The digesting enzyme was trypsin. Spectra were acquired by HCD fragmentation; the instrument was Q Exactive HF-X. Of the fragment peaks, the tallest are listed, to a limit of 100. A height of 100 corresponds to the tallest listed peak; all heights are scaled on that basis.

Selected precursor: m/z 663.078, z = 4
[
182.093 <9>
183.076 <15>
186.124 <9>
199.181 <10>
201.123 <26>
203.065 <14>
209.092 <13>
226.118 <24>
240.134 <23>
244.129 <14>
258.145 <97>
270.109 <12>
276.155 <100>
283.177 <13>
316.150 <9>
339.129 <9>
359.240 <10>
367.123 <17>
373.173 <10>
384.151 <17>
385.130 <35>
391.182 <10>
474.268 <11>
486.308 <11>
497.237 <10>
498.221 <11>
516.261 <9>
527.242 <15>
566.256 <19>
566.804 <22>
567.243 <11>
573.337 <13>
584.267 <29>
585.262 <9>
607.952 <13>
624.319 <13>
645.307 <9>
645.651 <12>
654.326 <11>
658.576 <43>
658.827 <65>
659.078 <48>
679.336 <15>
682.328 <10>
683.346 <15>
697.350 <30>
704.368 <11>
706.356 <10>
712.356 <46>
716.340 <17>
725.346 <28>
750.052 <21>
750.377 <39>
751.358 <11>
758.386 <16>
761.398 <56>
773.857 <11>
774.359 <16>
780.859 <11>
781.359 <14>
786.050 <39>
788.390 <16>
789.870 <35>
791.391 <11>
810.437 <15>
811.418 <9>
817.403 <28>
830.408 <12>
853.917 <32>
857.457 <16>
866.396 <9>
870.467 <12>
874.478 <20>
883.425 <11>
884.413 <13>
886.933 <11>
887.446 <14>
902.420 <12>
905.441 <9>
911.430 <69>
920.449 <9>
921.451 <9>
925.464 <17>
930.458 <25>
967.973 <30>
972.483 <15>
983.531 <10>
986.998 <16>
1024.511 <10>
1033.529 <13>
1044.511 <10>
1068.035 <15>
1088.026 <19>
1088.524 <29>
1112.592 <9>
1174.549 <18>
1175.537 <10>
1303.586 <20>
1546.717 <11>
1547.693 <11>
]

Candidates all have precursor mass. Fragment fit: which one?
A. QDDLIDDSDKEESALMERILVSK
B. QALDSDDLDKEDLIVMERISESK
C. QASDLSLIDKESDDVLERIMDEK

Result: C, QASDLSLIDKESDDVLERIMDEK. Count the b and y ions that match: 1 for A, 3 for B and 20 for C.

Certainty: confident
Peak labels: 276.155 [y2] | 391.182 [y3] | 920.449 [y7] | 1033.529 [y8] | 566.804 [y9^2] | 624.319 [y10^2] | 725.346 [y12^2] | 789.870 [y13^2] | 853.917 [y14^2] | 911.430 [y15^2] | 607.952 [y15^3] | 967.973 [y16^2] | 645.651 [y16^3] | 1024.511 [y17^2] | 683.346 [y17^3] | 1068.035 [y18^2] | 712.356 [y18^3] | 750.052 [y19^3] | 788.390 [y20^3] | 817.403 [y21^3] | 258.145 [y2-18] | 373.173 [y3-18] | 716.340 [y12-18^2] | 780.859 [y13-18^2] | 781.359 [y13-17^2] | 902.420 [y15-18^2] | 182.093 [b2-18] | 183.076 [b2-17] | 270.109 [b3-17] | 384.151 [b4-18] | 497.237 [b5-18] | 498.221 [b5-17] | 584.267 [b6-18] | 697.350 [b7-18] | 810.437 [b8-18] | 811.418 [b8-17] | 925.464 [b9-18] | 658.576 [precursor-18^4] | 658.827 [precursor-17^4] | 201.123 [int(LS)] | 203.065 [int(SD)] | 244.129 [int(DK)] | 316.150 [int(SDL)] | 516.261 [int(RIMD)] | 659.078 [precursor-17^4 13C] | 921.451 [y7 13C]